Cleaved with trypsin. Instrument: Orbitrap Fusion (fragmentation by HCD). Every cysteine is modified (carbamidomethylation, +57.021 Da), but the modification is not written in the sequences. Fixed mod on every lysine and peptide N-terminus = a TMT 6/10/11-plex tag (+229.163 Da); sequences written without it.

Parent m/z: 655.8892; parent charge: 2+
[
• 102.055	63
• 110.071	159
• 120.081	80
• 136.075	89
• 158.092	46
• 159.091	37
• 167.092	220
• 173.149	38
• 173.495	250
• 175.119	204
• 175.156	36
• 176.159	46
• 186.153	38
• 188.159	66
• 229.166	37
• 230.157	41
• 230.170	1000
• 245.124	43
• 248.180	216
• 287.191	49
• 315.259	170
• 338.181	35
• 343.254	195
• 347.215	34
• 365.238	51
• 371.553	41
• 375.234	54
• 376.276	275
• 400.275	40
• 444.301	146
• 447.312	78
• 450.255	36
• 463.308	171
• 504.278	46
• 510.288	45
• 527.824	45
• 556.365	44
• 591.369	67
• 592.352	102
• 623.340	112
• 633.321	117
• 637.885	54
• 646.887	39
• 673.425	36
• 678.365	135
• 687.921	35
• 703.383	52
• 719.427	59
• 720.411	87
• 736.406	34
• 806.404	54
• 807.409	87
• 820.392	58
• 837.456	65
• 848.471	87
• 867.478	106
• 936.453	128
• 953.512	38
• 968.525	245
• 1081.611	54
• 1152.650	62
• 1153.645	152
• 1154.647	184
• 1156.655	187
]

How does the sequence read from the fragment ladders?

The precursor at m/z 655.8892 with charge 2+ has a neutral mass of 1309.764 Da.

The y series goes from the C-terminus, and its starting value is water plus a proton (19.018):
y1 376.276: +357.258 = K(+229.16)
y2 463.308: +87.032 = S
y3 592.352: +129.044 = E
y4 720.411: +128.059 = Q
y5 867.478: +147.067 = F
y6 968.525: +101.047 = T
MH+ - last y ion: 342.25 = L/I with the terminal +229.16

b series | from N-terminus | start H+ (1.007):
b1 343.254: +342.247 = L/I with the terminal +229.16
b2 444.301: +101.047 = T
b3 591.369: +147.068 = F
b4 719.427: +128.058 = Q
b5 848.471: +129.044 = E
Interval from the last b ion to the full peptide (MH+ less H2O): 444.29 = perhaps K(+229.16) + S (order unknown)

Result: ITFQESK, 1309.765 Da (calculated). The masses do not tell L from I, so that choice is not read from the ladders.

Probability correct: 0.99
Peak identities: 102.055 imm E, 120.081 imm F, 230.170 whole tag, 315.259 a1, 343.254 b1, 376.276 y1, 444.301 b2, 463.308 y2, 591.369 b3, 592.352 y3, 646.887 prec-H2O++, 703.383 y4-NH3, 719.427 b4, 720.411 y4, 848.471 b5, 867.478 y5, 968.525 y6
Probably mixed in: GYLDEELSR, 2+, precursor 655.84. Ions: 175.119 y1, 375.234 y3, 450.255 b2, 504.278 y4, 633.321 y5, 678.365 b4, 807.409 b5, 936.453 b6